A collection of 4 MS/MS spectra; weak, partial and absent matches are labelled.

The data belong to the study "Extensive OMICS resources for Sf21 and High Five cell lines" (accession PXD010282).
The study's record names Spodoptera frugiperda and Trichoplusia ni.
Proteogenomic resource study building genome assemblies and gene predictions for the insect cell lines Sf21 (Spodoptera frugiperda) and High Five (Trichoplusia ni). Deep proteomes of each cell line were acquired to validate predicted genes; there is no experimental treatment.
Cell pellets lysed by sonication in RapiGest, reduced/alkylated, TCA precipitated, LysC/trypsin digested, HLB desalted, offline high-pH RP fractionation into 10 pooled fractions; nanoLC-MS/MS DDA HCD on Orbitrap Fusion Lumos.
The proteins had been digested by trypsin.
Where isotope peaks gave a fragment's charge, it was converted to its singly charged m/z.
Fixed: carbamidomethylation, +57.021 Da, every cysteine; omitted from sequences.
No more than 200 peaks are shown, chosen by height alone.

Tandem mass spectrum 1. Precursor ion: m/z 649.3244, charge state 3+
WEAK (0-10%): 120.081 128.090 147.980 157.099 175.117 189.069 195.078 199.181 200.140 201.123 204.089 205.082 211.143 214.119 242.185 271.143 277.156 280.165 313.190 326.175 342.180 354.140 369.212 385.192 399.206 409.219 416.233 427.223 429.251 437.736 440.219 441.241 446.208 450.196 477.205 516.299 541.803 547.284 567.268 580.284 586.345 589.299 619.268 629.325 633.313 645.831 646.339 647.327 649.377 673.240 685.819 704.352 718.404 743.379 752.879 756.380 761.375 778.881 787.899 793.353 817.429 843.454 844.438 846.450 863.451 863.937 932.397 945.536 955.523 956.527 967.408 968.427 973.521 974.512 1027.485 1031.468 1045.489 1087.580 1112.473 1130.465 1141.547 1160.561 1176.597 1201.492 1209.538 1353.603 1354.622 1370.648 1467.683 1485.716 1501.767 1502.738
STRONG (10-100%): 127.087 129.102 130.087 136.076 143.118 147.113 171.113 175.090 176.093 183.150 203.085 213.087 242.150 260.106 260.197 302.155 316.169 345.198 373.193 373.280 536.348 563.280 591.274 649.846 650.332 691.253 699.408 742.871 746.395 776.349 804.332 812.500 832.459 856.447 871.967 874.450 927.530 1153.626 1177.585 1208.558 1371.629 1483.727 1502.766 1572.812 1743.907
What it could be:
  AMGLAPDLPEDLYYLIK with an aluminium ion in place of three protons (+23.958 Da); the site is not settled 90%
Taxon: Spodoptera frugiperda
Peak labels: 129.10 [y1-H2O] | 130.09 [y1-NH3] | 136.08 [immonium Y] | 143.12 [internal-GL-CO] | 147.11 [y1] | 171.11 [internal-GL] | 175.09 [a2] | 176.09 [a2 isotope] | 183.15 [internal-LP-CO] | 189.07 [internal-MG] | 203.09 [b2] | 204.09 [b2 isotope] | 211.14 [internal-LP] | 213.09 [internal-PD] | 242.15 [internal-GLA] | 242.19 [y2-H2O] | 260.11 [b3] | 260.20 [y2] | 277.16 [internal-LY] | 302.16 [internal-MGL] | 345.20 [a4] | 373.19 [b4] | 373.28 [y3] | 440.22 [internal-LYY] | 536.35 [y4] | 580.28 [y9-H2O++] | 589.30 [y9++] | 645.83 [y10++] | 691.25 [internal-PDLPE(+23.96)D] | 699.41 [y5] | 742.87 [y12-H2O++] | 743.38 [y12-H2O++ isotope] | 778.88 [y13-NH3++] | 812.50 [y6] | 863.45 [y15-H2O++] | 863.94 [y15-NH3++] | 927.53 [y7] | 1160.56 [y9-NH3] | 1177.59 [y9] | 1485.72 [y12-NH3] | 1502.74 [y12] | 1743.91 [y15]

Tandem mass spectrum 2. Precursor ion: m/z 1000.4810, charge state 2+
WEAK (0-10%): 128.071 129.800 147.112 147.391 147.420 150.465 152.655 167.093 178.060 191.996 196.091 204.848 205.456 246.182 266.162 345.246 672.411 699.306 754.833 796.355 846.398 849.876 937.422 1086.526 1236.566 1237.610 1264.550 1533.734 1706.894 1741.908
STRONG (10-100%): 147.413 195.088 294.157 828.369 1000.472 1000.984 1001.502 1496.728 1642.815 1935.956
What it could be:
  GHVFEESQVAGTPM(+15.99)FVVK + a sodium ion in place of a proton (+21.982 Da) (site open) 40%
Peak labels: 147.11 [y1] | 167.09 [a2] | 195.09 [b2] | 196.09 [b2 isotope] | 246.18 [y2] | 266.16 [a3] | 294.16 [b3] | 345.25 [y3] | 672.41 [y6-CH4SO] | 754.83 [b14++] | 828.37 [b15++] | 1236.57 [a12] | 1264.55 [b12] | 1642.82 [y15-CH4SO]

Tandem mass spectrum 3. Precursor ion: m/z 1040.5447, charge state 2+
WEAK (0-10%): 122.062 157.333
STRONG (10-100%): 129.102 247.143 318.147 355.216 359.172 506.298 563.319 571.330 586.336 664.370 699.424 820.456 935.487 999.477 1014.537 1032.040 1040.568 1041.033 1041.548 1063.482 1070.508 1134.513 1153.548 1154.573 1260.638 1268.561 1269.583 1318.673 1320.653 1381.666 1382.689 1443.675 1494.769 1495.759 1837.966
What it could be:
  KPFNVLIDSMN(+0.98)GVTGPYVK 99%
PTMs: deamidation on N11
Molecular formula: C95H150N22O28S
Theoretical neutral mass: 2079.0711 Da
Matched intensity: 46%
Backbone bonds with an ion: 8 of 18
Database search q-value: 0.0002
Peak labels: 129.10 [y1-H2O] | 318.15 [internal-GPY] | 355.22 [b3-H2O] | 359.17 [internal-PFN] | 506.30 [y4] | 563.32 [y5] | 586.34 [b5] | 664.37 [y6] | 699.42 [b6] | 820.46 [y8] | 935.49 [y9] | 1032.04 [parent-NH3++] | 1153.55 [y11] | 1260.64 [b11] | 1381.67 [y13] | 1494.77 [y14]

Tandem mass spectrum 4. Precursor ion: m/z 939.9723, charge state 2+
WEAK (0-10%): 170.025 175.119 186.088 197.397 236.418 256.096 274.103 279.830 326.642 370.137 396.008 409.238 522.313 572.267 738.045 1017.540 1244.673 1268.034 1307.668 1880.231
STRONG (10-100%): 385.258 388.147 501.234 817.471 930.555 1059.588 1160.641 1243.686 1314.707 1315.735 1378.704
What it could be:
  (+43.01)-AASDIAM(+15.99)TELPPTHPIR 85%
PTMs: carbamylation on the N-terminus and oxidation on M7
Molecular formula: C80H131N23O27S
Theoretical neutral mass: 1877.9305 Da
Matched intensity: 80%
Backbone bonds with an ion: 11 of 16
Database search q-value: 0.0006
Peak labels: 175.12 [y1] | 186.09 [b2] | 274.10 [internal-ASD] | 370.14 [b4-H2O] | 385.26 [y3] | 388.15 [b4] | 501.23 [b5] | 522.31 [y4] | 572.27 [b6] | 817.47 [y7] | 930.56 [y8] | 1059.59 [y9] | 1160.64 [y10] | 1243.69 [y11-CH4SO] | 1307.67 [y11] | 1378.70 [y12]